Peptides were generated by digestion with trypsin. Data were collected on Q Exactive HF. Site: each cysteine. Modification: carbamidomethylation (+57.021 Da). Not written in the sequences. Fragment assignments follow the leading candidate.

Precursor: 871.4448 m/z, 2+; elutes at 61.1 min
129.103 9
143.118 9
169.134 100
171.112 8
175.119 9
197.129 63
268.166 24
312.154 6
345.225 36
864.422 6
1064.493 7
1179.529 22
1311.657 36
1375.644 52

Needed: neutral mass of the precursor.
1740.875 Da. Working: subtract the proton mass 1.00728 from the m/z, then multiply by 2.

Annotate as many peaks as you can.
ion	m/z
y1 +R	175.119
y3 +GL	345.225
y8	864.422
y10 +AE	1064.493
y11 +D	1179.529
y13 +PV	1375.644
b2 +AV	171.112
b3 +P	268.166
y13-CH4SO	1311.657
a2	143.118
internal-VP-CO	169.134
internal-VP	197.129
internal-PVD	312.154

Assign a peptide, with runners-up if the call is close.
AVPVPVDAEGM[Oxidation]TVDGLR (fairly high, 95%)